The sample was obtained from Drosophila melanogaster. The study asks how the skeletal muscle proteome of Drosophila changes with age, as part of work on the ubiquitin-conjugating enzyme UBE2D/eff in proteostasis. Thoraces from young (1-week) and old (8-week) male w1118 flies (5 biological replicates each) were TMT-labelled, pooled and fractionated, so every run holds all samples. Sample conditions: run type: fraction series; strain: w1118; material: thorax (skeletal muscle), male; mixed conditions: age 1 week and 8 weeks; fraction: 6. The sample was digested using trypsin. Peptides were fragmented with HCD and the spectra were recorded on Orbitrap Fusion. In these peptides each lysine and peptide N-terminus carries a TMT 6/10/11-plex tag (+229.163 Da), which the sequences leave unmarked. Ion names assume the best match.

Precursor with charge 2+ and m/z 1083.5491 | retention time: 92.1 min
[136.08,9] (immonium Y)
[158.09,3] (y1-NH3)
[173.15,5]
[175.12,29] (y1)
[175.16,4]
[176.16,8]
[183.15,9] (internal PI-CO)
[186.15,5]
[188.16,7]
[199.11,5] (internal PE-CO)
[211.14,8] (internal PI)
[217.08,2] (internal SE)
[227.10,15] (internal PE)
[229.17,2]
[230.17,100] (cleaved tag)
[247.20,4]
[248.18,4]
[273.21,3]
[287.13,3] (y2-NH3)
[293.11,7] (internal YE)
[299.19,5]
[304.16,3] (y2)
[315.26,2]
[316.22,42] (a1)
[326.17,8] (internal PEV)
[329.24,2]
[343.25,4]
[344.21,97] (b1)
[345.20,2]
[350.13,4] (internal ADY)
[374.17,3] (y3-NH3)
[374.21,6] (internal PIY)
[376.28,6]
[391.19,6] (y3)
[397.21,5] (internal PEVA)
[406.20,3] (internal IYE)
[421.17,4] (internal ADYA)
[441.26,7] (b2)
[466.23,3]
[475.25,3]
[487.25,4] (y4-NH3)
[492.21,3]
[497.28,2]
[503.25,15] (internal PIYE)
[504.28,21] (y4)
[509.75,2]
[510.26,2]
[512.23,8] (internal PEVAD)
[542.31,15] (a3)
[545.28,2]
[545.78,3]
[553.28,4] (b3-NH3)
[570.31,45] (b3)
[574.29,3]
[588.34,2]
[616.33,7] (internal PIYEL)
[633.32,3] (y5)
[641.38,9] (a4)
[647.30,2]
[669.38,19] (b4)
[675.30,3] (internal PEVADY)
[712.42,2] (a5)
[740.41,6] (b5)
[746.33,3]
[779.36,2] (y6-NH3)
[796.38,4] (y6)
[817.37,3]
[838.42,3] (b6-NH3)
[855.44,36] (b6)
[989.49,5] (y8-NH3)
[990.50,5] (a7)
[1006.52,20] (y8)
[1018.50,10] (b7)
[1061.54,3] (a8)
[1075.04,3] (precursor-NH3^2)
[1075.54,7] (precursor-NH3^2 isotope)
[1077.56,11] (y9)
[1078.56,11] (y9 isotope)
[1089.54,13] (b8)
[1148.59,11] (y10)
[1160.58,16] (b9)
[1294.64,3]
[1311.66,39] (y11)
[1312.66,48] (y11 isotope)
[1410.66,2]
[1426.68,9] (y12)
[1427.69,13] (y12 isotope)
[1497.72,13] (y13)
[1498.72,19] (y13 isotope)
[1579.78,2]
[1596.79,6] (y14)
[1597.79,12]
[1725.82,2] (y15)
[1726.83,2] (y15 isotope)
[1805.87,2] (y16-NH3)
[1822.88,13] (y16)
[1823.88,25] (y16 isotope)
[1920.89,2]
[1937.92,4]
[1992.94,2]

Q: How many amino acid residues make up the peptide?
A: Its length is 17 residues.

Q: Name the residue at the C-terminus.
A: Arginine, written R.

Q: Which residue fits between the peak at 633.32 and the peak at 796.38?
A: The match is tyrosine (Y): gap 163.06, residue mass 163.06.

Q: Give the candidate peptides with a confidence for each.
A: NPEVADYAAPIYELSER
Confidence: 0.99

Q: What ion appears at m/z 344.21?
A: The peak at m/z 344.21 comes from b1, that is, the first residue (N), charge 1+.